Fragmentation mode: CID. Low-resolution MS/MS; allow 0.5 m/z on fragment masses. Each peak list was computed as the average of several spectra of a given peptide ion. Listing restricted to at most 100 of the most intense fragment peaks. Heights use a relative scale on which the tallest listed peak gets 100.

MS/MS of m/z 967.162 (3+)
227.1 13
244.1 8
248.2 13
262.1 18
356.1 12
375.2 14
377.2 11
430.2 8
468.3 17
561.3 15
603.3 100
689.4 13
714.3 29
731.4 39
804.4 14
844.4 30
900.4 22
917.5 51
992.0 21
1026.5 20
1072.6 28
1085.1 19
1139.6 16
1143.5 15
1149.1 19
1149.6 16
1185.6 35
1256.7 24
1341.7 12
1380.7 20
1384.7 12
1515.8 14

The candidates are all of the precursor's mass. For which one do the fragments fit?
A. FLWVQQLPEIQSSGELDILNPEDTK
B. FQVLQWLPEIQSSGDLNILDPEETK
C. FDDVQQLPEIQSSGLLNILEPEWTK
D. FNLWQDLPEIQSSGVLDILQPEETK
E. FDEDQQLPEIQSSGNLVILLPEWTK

The answer is D. Match counts for b and y ions: 1 for A, 4 for B, 3 for C, 19 for D and 1 for E.

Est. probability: 99%
Marked peaks:
248.2	y2
377.2	y3
603.3	y5
731.4	y6
844.4	y7
1072.6	y9
1185.6	y10
1341.7	y12
1515.8	y14
992.0	y18²⁺
262.1	b2
375.2	b3
561.3	b4
689.4	b5
804.4	b6
917.5	b7
1143.5	b9
1256.7	b10
1384.7	b11
1085.1	b19²⁺
1149.1	b20²⁺
714.3	y6-NH3
244.1	b2-H2O
900.4	b7-NH3